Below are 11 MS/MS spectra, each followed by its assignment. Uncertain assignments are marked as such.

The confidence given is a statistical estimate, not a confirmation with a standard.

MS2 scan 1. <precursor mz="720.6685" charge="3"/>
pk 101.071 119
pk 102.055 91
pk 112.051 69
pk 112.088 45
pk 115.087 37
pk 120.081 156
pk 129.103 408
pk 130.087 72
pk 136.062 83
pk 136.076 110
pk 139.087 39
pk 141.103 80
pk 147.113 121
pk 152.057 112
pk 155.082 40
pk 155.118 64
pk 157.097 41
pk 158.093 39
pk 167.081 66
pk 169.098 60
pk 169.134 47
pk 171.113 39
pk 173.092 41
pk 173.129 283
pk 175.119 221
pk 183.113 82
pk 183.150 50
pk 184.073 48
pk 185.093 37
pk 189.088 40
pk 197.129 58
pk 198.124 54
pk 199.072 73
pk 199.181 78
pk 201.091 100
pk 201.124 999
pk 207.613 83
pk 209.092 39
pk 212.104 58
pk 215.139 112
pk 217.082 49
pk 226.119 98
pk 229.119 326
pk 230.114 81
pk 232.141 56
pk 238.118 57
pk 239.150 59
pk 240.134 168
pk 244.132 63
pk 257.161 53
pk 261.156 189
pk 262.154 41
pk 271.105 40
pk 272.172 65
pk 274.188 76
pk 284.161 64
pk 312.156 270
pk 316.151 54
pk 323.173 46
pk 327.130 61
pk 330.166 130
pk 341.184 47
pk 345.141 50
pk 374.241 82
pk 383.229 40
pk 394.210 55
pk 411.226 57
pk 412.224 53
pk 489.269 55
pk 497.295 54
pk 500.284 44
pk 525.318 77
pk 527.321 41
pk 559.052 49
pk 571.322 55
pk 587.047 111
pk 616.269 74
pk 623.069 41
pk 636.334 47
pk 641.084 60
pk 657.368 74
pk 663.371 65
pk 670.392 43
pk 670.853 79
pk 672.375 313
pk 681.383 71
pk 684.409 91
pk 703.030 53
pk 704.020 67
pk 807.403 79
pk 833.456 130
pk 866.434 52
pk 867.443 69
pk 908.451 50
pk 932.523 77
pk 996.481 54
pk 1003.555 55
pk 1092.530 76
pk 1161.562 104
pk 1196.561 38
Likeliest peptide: DLTVDTQKS(+79.97)PSTGNFDINK, 90%
Mass error: +2.5 ppm | Measured neutral mass: 2158.984 Da
Interpreted peaks:
- imm(Q), 101.071
- imm(F), 120.081
- y1-18, 129.103
- y1-17, 130.087
- y1, 147.113
- a2, 201.124
- b2, 229.119
- y2-17, 244.132
- y2, 261.156
- b3-18, 312.156
- TVD internal, 316.151
- DTQ-18 internal, 327.130
- b3, 330.166
- DTQ internal, 345.141
- y3, 374.241
- b4-18, 411.226
- y4, 489.269
- y5, 636.334
- y7, 807.403
- y8, 908.451
- y10, 1092.530
- y11-98, 1161.562

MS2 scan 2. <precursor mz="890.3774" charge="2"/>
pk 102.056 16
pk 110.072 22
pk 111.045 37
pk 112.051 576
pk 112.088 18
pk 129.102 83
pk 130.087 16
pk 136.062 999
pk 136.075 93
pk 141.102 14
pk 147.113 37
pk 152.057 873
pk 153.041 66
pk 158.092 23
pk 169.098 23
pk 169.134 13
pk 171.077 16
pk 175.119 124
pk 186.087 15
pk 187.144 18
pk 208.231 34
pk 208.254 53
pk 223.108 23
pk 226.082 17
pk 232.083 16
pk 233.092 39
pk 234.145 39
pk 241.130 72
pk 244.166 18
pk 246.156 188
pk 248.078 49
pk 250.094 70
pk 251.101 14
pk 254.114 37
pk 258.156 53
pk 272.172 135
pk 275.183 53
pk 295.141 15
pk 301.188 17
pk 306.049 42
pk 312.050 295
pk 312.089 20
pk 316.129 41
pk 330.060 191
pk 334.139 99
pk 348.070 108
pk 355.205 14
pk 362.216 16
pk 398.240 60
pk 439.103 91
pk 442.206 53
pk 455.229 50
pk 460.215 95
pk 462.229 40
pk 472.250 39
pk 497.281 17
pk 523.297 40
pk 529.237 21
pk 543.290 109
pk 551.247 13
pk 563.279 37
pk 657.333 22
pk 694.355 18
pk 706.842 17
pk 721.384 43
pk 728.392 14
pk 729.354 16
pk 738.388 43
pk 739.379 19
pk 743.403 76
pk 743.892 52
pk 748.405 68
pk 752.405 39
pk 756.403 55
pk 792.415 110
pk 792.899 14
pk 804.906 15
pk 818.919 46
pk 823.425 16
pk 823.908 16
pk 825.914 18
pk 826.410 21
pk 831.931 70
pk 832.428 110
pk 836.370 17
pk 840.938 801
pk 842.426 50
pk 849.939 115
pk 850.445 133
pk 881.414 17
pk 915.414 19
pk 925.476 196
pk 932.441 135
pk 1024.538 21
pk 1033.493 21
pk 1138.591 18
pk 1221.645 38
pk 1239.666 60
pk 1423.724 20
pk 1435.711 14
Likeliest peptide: YSTIS(+79.97)DTPSGQTNNSK, 70%; or YST(+79.97)ISDTPSGQTNNSK, 15%
Localization is not certain.
Measured neutral mass: 1778.740 Da
Interpreted peaks for the first candidate:
- y1-18, 129.102
- y1-17, 130.087
- imm(Y), 136.075
- y1, 147.113
- a2, 223.108
- b2-18, 233.092
- y2, 234.145
- b2, 251.101
- b3-18, 334.139
- y4, 462.229
- y5, 563.279
- y9-17, 915.414
- y9, 932.441
- y10, 1033.493

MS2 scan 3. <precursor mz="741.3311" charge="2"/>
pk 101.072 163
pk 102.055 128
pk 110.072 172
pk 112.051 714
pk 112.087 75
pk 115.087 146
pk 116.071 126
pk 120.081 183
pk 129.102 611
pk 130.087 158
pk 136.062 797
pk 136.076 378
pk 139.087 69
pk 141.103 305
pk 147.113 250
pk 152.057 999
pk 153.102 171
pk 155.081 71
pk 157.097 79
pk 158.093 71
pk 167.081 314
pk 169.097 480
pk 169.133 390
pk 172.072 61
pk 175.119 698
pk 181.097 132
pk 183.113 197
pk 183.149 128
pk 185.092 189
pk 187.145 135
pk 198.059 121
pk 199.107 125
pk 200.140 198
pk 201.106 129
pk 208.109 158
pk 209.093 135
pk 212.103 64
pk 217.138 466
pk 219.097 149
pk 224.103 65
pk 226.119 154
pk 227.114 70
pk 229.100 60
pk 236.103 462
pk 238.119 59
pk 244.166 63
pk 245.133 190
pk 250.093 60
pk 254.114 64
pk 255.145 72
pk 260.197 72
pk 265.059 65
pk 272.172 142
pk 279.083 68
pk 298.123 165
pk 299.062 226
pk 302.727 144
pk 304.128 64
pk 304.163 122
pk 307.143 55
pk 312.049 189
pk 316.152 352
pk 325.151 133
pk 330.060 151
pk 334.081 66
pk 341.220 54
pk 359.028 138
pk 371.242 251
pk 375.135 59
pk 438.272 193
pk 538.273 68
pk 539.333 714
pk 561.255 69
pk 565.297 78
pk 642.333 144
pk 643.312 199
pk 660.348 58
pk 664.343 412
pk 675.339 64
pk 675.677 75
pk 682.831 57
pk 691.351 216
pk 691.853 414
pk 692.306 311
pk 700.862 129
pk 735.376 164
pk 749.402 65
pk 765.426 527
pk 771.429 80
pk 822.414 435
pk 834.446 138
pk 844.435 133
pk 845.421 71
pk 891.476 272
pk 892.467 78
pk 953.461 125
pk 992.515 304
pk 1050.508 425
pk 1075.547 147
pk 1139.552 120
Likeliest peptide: IMM(+15.99)TGS(+79.97)PEPAPVR, 98%
Mass error: +1.4 ppm | Measured neutral mass: 1480.648 Da
Interpreted peaks:
- imm(E), 102.055
- imm(R-17), 112.087
- y1-17, 158.093
- y1, 175.119
- a2, 217.138
- b2, 245.133
- y3, 371.242
- y5, 539.333
- y7, 765.426
- y8-98, 834.446
- y9-98, 891.476
- y10-98, 992.515
- y11-98, 1139.552

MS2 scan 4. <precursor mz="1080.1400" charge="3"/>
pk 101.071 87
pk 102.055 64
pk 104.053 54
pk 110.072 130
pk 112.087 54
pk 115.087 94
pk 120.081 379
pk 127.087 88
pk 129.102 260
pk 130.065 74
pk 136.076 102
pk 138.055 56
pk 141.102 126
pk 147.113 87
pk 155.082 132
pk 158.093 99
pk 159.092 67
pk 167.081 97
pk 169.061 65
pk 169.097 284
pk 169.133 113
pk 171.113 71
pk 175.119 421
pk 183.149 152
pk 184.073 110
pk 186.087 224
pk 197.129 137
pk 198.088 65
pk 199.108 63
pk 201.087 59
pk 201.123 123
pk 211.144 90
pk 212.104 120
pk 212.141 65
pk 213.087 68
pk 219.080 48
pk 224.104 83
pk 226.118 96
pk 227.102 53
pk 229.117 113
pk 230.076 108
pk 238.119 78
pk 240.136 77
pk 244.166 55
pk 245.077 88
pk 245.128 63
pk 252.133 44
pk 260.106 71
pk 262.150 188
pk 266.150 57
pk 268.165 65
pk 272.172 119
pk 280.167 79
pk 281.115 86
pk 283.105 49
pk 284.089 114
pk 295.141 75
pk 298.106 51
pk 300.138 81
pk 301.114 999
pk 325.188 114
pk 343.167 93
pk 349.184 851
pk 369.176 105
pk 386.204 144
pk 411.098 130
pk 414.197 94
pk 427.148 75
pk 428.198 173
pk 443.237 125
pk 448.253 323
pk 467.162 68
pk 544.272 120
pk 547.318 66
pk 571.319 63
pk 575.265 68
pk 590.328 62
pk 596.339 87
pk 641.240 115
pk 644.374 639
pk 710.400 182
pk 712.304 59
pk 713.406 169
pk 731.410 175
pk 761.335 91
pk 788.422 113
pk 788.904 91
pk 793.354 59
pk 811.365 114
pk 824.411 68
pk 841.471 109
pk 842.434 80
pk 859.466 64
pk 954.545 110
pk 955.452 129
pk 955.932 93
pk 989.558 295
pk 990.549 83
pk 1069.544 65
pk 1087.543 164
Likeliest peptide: ANDLPAMQFADGPPWS(+79.97)EDEDLQSPVVSSR, 50%; or ANDLPAMQFADGPPWSEDEDLQS(+79.97)PVVSSR, 35%
Localization is not certain.
Measured neutral mass: 3237.398 Da
Interpreted peaks for the first candidate:
- imm(Q), 101.071
- imm(E), 102.055
- imm(M), 104.053
- imm(R-17), 112.087
- imm(F), 120.081
- GP-28 internal, 127.087
- PA-28 internal, 141.102
- GP internal, 155.082
- a2, 158.093
- imm(W), 159.092
- b2-17, 169.061
- PA internal, 169.097
- PV-28 internal, 169.133
- y1, 175.119
- LP-28 internal, 183.149
- b2, 186.087
- PV internal, 197.129
- DL-28 internal, 201.123
- LP internal, 211.144
- DL internal, 229.117
- ND internal, 230.076
- ED internal, 245.077
- y2-17, 245.128
- GPP internal, 252.133
- MQ internal, 260.106
- y2, 262.150
- b3-18, 283.105
- b3-17, 284.089
- PAM internal, 300.138
- b3, 301.114
- y3, 349.184
- a4, 386.204
- b4, 414.197
- PAMQ internal, 428.198
- y4, 448.253
- y5, 547.318
- PAMQF internal, 575.265
- y6, 644.374
- y7-18, 713.406
- y7, 731.410
- y8-17, 842.434
- y8, 859.466
- y9-18, 954.545
- y17-98^2+, 955.452
- y10-18, 1069.544

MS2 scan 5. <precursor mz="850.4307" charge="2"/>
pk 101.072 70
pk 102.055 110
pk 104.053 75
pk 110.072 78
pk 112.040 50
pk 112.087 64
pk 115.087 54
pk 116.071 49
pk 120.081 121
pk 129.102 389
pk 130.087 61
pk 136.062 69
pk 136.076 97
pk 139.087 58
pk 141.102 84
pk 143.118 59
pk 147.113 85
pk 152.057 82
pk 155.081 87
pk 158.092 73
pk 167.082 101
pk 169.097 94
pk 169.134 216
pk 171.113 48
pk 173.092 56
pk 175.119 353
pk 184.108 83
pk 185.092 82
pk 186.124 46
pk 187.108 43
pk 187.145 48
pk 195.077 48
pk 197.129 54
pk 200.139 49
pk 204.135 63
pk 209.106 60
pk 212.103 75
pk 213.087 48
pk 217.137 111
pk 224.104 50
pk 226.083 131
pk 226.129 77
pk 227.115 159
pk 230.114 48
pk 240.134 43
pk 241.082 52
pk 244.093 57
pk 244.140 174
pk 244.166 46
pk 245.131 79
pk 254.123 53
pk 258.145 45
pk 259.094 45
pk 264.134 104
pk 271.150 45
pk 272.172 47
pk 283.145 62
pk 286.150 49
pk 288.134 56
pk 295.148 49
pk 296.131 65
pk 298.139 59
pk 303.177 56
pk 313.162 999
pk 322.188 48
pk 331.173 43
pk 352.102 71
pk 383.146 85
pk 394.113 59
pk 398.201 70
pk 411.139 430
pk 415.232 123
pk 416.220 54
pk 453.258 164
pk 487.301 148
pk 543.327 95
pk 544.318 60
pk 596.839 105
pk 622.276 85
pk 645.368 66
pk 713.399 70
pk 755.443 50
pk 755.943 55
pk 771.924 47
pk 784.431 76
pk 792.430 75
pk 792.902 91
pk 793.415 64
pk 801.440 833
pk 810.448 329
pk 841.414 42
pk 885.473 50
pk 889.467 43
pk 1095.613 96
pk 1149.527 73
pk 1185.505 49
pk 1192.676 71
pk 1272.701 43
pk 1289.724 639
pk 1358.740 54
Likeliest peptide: SRS(+79.97)PPPLTAPEALQR, 99%
Mass error: +0.8 ppm | Measured neutral mass: 1698.847 Da
Interpreted peaks:
- imm(Q), 101.072
- imm(E), 102.055
- imm(R-17), 112.087
- AP-28 internal, 141.102
- TA-18 internal, 155.081
- y1-17, 158.092
- AP internal, 169.097
- TA internal, 173.092
- y1, 175.119
- b2-18, 226.129
- b2-17, 227.115
- b2, 244.140
- y2-17, 286.150
- APE internal, 298.139
- y2, 303.177
- b3-98, 313.162
- a3, 383.146
- b3-17, 394.113
- b3, 411.139
- y4, 487.301
- y11^2+, 596.839
- y12^2+, 645.368
- y6, 713.399
- y7, 784.431
- precursor-98^2+, 801.440
- precursor-18^2+, 841.414
- y8, 885.473
- y10, 1095.613
- y11, 1192.676
- y12-17, 1272.701
- y12, 1289.724
- y13-98, 1358.740

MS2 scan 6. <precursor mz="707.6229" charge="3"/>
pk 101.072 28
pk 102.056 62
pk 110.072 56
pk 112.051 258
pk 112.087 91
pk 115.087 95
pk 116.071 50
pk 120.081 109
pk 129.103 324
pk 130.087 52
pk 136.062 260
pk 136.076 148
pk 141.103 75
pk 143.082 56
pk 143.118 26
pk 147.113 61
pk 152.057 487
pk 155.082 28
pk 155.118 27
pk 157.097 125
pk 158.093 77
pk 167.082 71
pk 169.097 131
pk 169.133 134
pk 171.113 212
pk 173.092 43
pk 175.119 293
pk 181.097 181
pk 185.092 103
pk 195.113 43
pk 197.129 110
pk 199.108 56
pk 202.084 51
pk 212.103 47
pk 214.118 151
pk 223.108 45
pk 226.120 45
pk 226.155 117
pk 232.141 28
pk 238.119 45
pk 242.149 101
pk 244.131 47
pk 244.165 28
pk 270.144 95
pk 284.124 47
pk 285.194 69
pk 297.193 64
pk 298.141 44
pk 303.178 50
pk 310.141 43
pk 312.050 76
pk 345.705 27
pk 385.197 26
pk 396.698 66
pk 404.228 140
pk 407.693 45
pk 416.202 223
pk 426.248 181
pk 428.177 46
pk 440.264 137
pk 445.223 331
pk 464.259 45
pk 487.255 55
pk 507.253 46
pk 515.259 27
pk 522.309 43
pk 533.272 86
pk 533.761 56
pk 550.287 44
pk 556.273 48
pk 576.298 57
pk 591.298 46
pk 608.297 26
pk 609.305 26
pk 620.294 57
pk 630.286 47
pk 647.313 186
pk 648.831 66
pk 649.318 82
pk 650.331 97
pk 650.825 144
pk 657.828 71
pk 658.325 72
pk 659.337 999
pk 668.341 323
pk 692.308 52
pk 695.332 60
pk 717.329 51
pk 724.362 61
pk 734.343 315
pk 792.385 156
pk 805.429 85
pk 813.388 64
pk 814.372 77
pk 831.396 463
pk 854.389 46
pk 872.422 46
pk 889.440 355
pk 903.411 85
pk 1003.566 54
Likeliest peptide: LGAANSDS(+79.97)VDS(+79.97)LPSNETAGR, 50%; or LGAANS(+79.97)DSVDS(+79.97)LPSNETAGR, 35%; or LGAANS(+79.97)DS(+79.97)VDSLPSNETAGR, 15%
Localization is not certain.
Measured neutral mass: 2119.847 Da
Interpreted peaks for the first candidate:
- imm(E), 102.056
- imm(R-17), 112.087
- a2, 143.118
- y1-17, 158.093
- b2, 171.113
- y1, 175.119
- y2, 232.141
- b3, 242.149
- y3, 303.178
- y4, 404.228
- y8-17^2+, 407.693
- y8^2+, 416.202
- PSNE internal, 428.177
- y10-98^2+, 507.253
- y5-18, 515.259
- y5, 533.272
- y6-17, 630.286
- y6, 647.313
- y7, 734.343
- y8-18, 813.388
- y8-17, 814.372
- y8, 831.396

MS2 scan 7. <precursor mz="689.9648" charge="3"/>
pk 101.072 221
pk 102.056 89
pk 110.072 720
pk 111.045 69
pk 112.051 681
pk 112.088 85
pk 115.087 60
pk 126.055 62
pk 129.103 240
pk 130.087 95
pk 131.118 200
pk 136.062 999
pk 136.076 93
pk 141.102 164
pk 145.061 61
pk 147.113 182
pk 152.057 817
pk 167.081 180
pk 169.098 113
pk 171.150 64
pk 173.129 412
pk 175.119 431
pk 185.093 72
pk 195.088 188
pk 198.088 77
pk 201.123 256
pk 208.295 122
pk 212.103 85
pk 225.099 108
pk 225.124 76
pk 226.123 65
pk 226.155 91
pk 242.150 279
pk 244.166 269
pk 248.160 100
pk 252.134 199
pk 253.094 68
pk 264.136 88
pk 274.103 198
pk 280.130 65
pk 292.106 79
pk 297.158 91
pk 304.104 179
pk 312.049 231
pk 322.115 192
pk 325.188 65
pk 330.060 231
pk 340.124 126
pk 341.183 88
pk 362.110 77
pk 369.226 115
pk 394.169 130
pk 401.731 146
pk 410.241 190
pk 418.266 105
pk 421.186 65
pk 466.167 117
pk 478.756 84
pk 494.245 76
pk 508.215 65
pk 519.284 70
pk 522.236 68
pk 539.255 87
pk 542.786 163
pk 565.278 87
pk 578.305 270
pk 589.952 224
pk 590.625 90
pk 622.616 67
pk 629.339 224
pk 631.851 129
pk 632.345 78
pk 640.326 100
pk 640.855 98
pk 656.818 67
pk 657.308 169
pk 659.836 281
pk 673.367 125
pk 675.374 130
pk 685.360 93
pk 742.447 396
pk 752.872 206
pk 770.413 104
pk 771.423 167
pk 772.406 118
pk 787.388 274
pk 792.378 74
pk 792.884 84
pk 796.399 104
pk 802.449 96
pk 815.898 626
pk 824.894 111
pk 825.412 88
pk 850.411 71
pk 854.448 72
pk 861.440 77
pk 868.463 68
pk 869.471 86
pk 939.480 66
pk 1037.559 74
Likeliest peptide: DSHGS(+79.97)WYAGAGGGRPSGAAAR, 90%
Mass error: +0.8 ppm | Measured neutral mass: 2066.873 Da
Interpreted peaks:
- imm(H), 110.072
- imm(R-17), 112.088
- imm(Y), 136.076
- y1, 175.119
- b3-18, 322.115
- b3, 340.124
- WYA internal, 421.186
- b5-98, 466.167
- y11^2+, 478.756
- y13^2+, 542.786
- y14^2+, 578.305
- y19^3+, 622.616
- y7, 629.339
- precursor-98^3+, 657.308
- y15^2+, 659.836
- y16^2+, 752.872
- y17-98^2+, 787.388
- y18-98^2+, 815.898
- y11-17, 939.480

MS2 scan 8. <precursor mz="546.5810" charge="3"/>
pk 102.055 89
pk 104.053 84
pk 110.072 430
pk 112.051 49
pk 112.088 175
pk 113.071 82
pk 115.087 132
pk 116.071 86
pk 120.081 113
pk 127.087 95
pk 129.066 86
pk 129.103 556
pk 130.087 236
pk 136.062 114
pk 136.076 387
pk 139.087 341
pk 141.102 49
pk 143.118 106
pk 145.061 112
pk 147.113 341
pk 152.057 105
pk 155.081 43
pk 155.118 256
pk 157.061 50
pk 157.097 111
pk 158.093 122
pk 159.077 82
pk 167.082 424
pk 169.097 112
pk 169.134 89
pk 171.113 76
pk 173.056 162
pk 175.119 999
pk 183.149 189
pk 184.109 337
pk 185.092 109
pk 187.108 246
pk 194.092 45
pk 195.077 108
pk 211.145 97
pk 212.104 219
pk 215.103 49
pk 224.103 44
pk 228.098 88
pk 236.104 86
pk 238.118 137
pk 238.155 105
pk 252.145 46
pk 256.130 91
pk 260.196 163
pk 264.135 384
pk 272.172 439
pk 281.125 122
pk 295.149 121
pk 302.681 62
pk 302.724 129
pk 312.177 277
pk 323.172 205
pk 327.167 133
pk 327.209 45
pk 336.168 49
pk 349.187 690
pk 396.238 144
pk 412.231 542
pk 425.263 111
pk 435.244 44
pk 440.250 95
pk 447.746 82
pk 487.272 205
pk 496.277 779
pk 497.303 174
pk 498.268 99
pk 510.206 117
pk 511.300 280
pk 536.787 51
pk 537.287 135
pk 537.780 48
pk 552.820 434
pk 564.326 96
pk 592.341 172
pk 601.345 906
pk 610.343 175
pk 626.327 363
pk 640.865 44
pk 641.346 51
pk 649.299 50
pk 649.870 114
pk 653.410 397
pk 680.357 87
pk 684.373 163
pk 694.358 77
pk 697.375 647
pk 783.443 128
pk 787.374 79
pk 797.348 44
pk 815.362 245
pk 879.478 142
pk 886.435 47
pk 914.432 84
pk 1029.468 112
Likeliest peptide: DGGGIRDSGVDVAS(+79.97)PR, 90%
Mass error: +0.3 ppm | Measured neutral mass: 1636.721 Da
Interpreted peaks:
- imm(R-17), 112.088
- a2, 145.061
- y1-17, 158.093
- b2, 173.056
- y1, 175.119
- y2, 272.172
- y4-98, 412.231
- y4, 510.206
- y5-98, 511.300
- y6-98, 626.327
- a9, 787.374
- b9-18, 797.348
- b9, 815.362
- a10, 886.435
- b10, 914.432
- b11, 1029.468

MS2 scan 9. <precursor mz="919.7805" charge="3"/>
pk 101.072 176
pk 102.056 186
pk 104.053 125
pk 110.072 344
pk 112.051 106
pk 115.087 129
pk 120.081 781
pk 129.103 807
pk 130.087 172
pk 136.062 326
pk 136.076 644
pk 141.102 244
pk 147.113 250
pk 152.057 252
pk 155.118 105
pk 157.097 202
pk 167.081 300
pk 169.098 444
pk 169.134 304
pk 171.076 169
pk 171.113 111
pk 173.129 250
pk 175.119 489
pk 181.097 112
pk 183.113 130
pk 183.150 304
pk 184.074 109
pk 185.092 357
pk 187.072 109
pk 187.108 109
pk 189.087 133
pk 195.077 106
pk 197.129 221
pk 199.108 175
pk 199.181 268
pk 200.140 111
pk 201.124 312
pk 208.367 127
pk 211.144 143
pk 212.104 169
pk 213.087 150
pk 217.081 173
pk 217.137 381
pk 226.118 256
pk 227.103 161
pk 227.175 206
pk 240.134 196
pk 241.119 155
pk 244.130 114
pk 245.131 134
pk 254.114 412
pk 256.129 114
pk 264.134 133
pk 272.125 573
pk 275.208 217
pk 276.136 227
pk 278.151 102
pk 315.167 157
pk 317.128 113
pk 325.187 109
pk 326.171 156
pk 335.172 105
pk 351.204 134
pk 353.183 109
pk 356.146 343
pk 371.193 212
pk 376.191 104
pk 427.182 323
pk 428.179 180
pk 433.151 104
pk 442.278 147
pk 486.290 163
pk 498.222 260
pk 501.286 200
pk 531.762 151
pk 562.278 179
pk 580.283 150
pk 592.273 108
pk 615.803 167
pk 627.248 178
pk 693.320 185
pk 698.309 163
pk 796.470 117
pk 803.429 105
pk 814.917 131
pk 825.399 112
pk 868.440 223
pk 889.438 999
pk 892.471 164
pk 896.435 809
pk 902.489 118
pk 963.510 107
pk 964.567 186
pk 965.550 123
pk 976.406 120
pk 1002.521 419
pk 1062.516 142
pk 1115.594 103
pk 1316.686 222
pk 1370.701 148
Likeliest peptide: RGSHATSGAAPS(+79.97)PAISNILPVTSESNR, 99%
Mass error: -1.7 ppm | Measured neutral mass: 2756.320 Da
Interpreted peaks:
- imm(E), 102.056
- imm(H), 110.072
- y1, 175.119
- AAP internal, 240.134
- ISN internal, 315.167
- y3, 376.191
- APS(+79.97)P internal, 433.151
- b12-98^2+, 531.762
- b13-98^2+, 580.283
- y5, 592.273
- b14-98^2+, 615.803
- y6, 693.320
- b9, 825.399
- a10, 868.440
- y8, 889.438
- b10, 896.435
- y9, 1002.521
- b12-98, 1062.516
- y10, 1115.594
- y12, 1316.686

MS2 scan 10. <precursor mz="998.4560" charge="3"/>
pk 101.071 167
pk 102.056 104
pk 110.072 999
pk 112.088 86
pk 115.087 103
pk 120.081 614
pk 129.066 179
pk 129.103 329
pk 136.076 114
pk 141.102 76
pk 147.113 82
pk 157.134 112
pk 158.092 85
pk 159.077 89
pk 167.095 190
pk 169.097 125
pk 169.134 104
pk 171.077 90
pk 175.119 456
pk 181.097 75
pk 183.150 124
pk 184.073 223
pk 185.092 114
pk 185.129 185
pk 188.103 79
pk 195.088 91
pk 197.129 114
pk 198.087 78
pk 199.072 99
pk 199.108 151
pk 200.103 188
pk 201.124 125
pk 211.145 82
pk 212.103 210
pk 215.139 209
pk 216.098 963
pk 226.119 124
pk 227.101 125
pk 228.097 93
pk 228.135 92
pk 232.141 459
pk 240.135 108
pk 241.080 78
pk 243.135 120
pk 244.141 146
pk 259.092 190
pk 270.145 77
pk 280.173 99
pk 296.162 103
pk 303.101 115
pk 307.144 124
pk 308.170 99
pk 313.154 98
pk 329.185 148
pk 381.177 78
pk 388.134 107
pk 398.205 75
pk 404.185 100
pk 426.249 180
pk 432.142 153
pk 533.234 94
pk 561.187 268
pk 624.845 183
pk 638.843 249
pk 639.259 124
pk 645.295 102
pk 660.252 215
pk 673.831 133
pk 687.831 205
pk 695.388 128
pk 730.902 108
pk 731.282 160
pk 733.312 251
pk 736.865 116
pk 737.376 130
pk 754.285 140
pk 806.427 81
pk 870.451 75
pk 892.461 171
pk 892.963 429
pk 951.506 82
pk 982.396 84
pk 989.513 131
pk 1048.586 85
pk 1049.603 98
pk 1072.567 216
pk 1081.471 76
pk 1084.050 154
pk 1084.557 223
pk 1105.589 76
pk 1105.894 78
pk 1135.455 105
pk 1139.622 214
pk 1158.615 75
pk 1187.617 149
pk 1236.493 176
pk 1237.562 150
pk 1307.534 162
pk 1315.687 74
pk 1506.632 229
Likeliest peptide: RSS(+79.97)ISQQTVLGHIAQATGTEDAEEGDGR, 50%; or RSSIS(+79.97)QQTVLGHIAQATGTEDAEEGDGR, 20%; or RS(+79.97)SISQQTVLGHIAQATGTEDAEEGDGR, 15%; or RSSISQQT(+79.97)VLGHIAQATGTEDAEEGDGR, 10%
Localization is not certain.
Measured neutral mass: 2992.346 Da
Interpreted peaks for the first candidate:
- imm(Q), 101.071
- imm(E), 102.056
- imm(H), 110.072
- imm(R-17), 112.088
- y1-17, 158.092
- y1, 175.119
- y2, 232.141
- b2, 244.141
- LGH internal, 308.170
- ISQ internal, 329.185
- y4, 404.185
- b4-98, 426.249
- y5, 533.234
- b12-98^2+, 638.843
- b12^2+, 687.831
- b13-98^2+, 695.388
- b14-98^2+, 730.902
- y7, 733.312
- b8-98, 870.451
- y11, 1135.455
- b11-98, 1139.622
- y12, 1236.493
- y13, 1307.534
- y15, 1506.632

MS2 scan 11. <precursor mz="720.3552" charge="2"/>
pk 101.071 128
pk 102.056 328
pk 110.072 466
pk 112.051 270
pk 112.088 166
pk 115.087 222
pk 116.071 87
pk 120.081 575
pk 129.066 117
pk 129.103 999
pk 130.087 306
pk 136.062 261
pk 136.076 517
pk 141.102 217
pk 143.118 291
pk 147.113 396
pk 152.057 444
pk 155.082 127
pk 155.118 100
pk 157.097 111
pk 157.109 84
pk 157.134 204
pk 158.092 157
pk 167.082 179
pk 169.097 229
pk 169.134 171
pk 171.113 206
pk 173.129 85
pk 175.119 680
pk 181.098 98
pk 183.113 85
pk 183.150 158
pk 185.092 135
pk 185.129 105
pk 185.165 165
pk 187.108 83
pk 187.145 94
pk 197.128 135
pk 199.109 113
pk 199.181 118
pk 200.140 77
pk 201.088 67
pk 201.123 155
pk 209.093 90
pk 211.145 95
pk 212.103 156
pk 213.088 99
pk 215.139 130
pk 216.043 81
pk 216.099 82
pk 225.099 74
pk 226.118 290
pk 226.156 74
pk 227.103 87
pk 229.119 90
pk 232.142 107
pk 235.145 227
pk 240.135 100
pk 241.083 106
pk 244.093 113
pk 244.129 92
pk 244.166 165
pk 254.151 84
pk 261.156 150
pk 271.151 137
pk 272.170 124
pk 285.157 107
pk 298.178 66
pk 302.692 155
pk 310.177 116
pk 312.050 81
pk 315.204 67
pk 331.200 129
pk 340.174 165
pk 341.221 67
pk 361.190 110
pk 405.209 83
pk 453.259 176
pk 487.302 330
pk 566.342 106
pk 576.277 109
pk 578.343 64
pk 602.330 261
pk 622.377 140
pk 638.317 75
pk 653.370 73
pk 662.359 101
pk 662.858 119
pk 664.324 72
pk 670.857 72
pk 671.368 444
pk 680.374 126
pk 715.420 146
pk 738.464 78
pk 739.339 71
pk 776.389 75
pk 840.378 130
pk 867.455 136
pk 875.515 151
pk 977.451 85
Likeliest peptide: RNS(+79.97)ILSLGNGSNK, 90%
Mass error: +2.0 ppm | Measured neutral mass: 1438.696 Da
Interpreted peaks:
- imm(R-17), 112.088
- y1-18, 129.103
- y1-17, 130.087
- y1, 147.113
- y2-17, 244.129
- y2, 261.156
- b2, 271.151
- b3-98, 340.174
- y4, 405.209
- b4-98, 453.259
- b5-98, 566.342
- y6, 576.277
- b6-98, 653.370
- b5, 664.324
- precursor-98^2+, 671.368
- y8, 776.389

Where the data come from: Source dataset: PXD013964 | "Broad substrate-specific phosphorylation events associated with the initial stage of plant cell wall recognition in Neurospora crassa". The sample material stems from Neurospora crassa. The digest was prepared with trypsin. The instrument in this experiment was Q Exactive.